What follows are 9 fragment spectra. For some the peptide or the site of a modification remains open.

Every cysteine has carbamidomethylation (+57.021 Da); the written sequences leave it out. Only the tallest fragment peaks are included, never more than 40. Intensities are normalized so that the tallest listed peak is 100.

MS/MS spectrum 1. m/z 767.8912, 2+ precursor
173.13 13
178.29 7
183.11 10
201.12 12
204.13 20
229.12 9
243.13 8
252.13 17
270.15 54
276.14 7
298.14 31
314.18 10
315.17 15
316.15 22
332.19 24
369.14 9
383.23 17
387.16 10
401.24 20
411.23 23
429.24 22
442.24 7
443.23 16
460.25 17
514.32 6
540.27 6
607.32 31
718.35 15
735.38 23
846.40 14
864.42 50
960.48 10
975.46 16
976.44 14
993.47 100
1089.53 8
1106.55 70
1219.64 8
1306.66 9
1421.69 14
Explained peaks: y2+ +GK at 204.13, y3+ +Q at 332.19, y4+ +Q at 460.25, y5+ +F at 607.32, y6+ +Q at 735.38, y7+ +E at 864.42, y8+ +E at 993.47, y9+ +L at 1106.55, y10+ +L at 1219.64, y11+ +S at 1306.66, y12+ +S[Formyl] at 1421.69, b2+ +IS[Formyl] at 229.12, b3+ +S at 316.15, b4+ +L at 429.24, y3-H2O+ at 314.18, y3-NH3+ at 315.17, y4-H2O+ at 442.24, y4-NH3+ at 443.23, y6-NH3+ at 718.35, y8-H2O+ at 975.46, y8-NH3+ at 976.44, y9-NH3+ at 1089.53, b3-H2O+ at 298.14, b4-H2O+ at 411.23, a2+ at 201.12, a4+ at 401.24, int. LE at 243.13, int. QF at 276.14
Call: IS[Formyl]SLLEEQFQQGK
Assignment confidence: toss-up, 50%
Also possible: ISS[Formyl]LLEEQFQQGK - toss-up, 40%
Taxon: Mus musculus

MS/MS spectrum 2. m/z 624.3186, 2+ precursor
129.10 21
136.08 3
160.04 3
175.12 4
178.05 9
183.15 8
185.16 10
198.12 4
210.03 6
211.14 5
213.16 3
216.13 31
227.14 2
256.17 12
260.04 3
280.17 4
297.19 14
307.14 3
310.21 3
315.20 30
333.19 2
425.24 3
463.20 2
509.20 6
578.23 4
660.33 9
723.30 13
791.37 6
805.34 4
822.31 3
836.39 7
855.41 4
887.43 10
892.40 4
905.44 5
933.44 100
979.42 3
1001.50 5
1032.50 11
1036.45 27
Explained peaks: y2+ +CK at 307.14, y4+ +S[Formyl]S at 509.20, y6+ +VD at 723.30, y7+ +L at 836.39, y8+ +P at 933.44, y9+ +V at 1032.50, b2+ +SK at 216.13, b3+ +V at 315.20, y1-H2O+ at 129.10, b2-H2O+ at 198.12, b3-H2O+ at 297.19, int. PL-CO at 183.15, int. LV-CO at 185.16, int. PL at 211.14, int. LV at 213.16, int. VPL at 310.21, int. PLVD at 425.24
Call: SKVPLVDS[Formyl]SCK
Assignment confidence: toss-up, 45%
Also possible: SKVPLVDSS[Formyl]CK - toss-up, 45%
Taxon: Mus musculus

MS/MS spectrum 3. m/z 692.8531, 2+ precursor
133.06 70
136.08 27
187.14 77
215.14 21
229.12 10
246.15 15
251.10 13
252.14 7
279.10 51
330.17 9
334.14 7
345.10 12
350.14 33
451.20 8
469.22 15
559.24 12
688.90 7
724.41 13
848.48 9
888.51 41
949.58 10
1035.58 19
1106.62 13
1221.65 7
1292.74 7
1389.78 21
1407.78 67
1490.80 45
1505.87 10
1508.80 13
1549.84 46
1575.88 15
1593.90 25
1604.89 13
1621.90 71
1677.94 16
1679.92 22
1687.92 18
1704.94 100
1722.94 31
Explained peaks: y8+ at 888.51, y9+ +F at 1035.58, y10+ +A at 1106.62, y11+ +D at 1221.65, b2+ +YD at 279.10, b3+ +A at 350.14, a2+ at 251.10, Imm-Y at 136.08
Call: YDAFLASES[Formyl]LIK
Assignment confidence: long shot, 20%
Also possible: YDAFLAS[Formyl]ESLIK - long shot, 20%

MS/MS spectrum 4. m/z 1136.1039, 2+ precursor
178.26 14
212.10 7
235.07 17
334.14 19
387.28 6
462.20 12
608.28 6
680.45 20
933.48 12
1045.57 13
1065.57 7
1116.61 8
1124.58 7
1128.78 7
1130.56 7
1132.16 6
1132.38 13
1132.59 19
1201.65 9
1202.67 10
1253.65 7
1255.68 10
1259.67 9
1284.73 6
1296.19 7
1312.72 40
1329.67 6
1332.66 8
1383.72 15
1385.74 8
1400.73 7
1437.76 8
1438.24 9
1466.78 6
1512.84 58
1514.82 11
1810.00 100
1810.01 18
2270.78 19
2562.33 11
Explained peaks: y3+ +VLR at 387.28, y6+ +PPV at 680.45, y12+ at 1312.72, y14+ +SL at 1512.84, y17+ +PTV at 1810.01, b2+ +M[Oxidation]S at 235.07, b3+ +V at 334.14, b4+ +Q at 462.20
Call: M[Oxidation]SVQPTVSLGGFEIT[Formyl]PPVVLR
Assignment confidence: long shot, 35%

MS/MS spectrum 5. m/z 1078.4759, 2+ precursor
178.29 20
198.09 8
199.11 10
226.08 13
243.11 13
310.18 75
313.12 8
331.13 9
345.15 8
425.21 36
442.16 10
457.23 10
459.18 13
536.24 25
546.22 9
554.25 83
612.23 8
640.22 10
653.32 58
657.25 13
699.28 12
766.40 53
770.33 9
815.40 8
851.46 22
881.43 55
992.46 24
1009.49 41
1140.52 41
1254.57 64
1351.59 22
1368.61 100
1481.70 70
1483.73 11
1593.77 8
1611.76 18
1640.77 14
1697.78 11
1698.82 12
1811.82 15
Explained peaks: y2+ +YK at 310.18, y3+ +D at 425.21, y4+ +E at 554.25, y5+ +V at 653.32, y6+ +L at 766.40, y7+ +D at 881.43, y8+ +Q at 1009.49, y9+ +M at 1140.52, y10+ +N at 1254.57, y11+ +N at 1368.61, y12+ +L at 1481.70, y14+ +SE at 1697.78, y15+ +N at 1811.82, b3+ +TS[Formyl]Q at 345.15, b4+ +N at 459.18, b5+ +S at 546.22, y4-H2O+ at 536.24, y8-NH3+ at 992.46, y11-NH3+ at 1351.59, b4-NH3+ at 442.16, b6-H2O+ at 657.25, int. QN at 243.11, int. NSE-H2O at 313.12, int. NSE at 331.13, int. DLVE at 457.23
Call: TS[Formyl]QNSELNNMQDLVEDYK
Assignment confidence: toss-up, 50%
Also possible: T[Formyl]SQNSELNNMQDLVEDYK - toss-up, 40%
Taxon: Homo sapiens

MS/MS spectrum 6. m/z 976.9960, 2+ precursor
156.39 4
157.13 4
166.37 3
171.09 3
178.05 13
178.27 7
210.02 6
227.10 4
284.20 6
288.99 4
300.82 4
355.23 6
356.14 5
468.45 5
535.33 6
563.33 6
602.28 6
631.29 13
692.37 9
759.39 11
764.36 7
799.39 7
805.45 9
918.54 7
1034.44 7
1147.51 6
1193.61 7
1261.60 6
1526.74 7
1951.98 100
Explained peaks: y5+ at 631.29, y6+ +K at 759.39, y8+ +CD at 1034.44, y9+ +L at 1147.51, y12+ +HEL at 1526.74, y13++ +A at 799.39, b3+ +ALV at 284.20, b4+ +A at 355.23, b6+ +AH at 563.33, b7+ +E at 692.37, b8+ +L at 805.45, b9+ +L at 918.54, b11+ +CD at 1193.61, a2+ at 157.13, precursor+ at 1951.98, int. PEE at 356.14
Call: ALVAAHELLCDKPEEEK via the M+1 peak
Assignment confidence: near certain, 99%
Taxon: Mus musculus

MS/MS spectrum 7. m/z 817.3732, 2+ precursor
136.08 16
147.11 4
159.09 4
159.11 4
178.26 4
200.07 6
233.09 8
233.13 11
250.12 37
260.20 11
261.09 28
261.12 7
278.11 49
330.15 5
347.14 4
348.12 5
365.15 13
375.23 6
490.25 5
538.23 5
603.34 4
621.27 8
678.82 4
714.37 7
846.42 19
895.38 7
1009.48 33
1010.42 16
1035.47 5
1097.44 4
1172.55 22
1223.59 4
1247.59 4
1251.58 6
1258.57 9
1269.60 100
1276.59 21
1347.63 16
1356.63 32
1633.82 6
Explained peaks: y1+ +K at 147.11, y2+ +L at 260.20, y3+ +D at 375.23, y4+ +D at 490.25, y5+ +I at 603.34, y7+ +NT[Formyl] at 846.42, y8+ +Y at 1009.48, y9+ +Y at 1172.55, y10+ +P at 1269.60, y11+ +S at 1356.63, y11++ at 678.82, b2+ +NY at 278.11, b3+ +S at 365.15, y6-H2O+ at 714.37, y10-H2O+ at 1251.58, b2-NH3+ at 261.09, b3-H2O+ at 347.14, b3-NH3+ at 348.12, a2+ at 250.12, int. PY-CO at 233.13, int. PY at 261.12, int. PYYN at 538.23, Imm-Y at 136.08
Call: NYSPYYNT[Formyl]IDDLK
Assignment confidence: very likely, 90%
Precursor mass error: +0.7 ppm; Taxon: Homo sapiens

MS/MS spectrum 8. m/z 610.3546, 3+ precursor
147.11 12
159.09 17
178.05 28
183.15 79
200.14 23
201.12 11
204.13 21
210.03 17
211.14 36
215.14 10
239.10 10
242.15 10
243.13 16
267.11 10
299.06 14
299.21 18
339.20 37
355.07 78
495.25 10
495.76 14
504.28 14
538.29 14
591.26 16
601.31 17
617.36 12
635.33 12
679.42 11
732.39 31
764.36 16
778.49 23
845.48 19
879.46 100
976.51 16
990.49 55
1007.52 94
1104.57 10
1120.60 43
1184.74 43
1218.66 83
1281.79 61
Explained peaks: y1+ +K at 147.11, y2+ +G at 204.13, y5+ +NSV at 504.28, y6+ +I at 617.36, y7+ +D at 732.39, y8+ +F at 879.46, y9+ +Q at 1007.52, y10+ +L at 1120.60, y9-NH3+ at 990.49, y9-H2O++ at 495.25, b2-NH3+ at 211.14, int. PLQ at 339.20, y9-H2O++ 13C at 495.76
Call: KVPKGVPLQFDINSVGK via the M+3 peak
Assignment confidence: likely, 80%
Also possible: KVPKGVPLQ[Deamidated]FDINSVGK via the M+2 peak - long shot, 10%
Taxon: Mus musculus

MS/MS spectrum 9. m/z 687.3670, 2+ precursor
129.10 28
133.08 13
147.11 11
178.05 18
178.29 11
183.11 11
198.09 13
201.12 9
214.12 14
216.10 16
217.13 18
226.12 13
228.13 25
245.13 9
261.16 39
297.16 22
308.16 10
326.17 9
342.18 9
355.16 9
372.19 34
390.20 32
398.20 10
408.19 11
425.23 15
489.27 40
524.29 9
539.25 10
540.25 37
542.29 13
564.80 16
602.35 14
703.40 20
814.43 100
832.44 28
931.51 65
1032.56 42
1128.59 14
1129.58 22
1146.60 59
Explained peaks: y1+ +K at 147.11, y2+ +N at 261.16, y3+ +E at 390.20, y4+ +V at 489.27, y5+ +L at 602.35, y6+ +T at 703.40, y7+ +T[Formyl] at 832.44, y8+ +V at 931.51, y9+ +T at 1032.56, y10+ +N at 1146.60, b3+ +AGV at 228.13, b4+ +N at 342.18, b6+ +TV at 542.29, y1-H2O+ at 129.10, y3-H2O+ at 372.19, y7-H2O+ at 814.43, y10-H2O+ at 1128.59, y10-NH3+ at 1129.58, y10-H2O++ at 564.80, b6-H2O+ at 524.29, int. TV-H2O at 183.11, int. NT-H2O at 198.09, int. TV at 201.12, int. VN at 214.12, int. NT at 216.10
Call: AGVNTVT[Formyl]TLVENK
Assignment confidence: very likely, 85%
Precursor mass error: -0.3 ppm

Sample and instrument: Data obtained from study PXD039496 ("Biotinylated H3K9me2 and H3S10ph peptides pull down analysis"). The sample derives from Mus musculus. Mouse spermatogonial stem cells were differentiated in vitro for 48 h by co-culture with testicular somatic cells, and lysates were used for pull-down with biotinylated histone H3 peptides. Unmodified H3, H3K9me2 and H3S10ph peptide baits (three replicates each) were compared to identify modification-specific binding proteins. Biotinylated peptides bound to streptavidin magnetic beads, incubated with RIPA cell lysate, washed, on-bead trypsin digestion. Protease for the digest: trypsin. Acquired on Orbitrap Fusion Lumos. Fragments with a clear isotope pattern were recalculated as singly charged ions.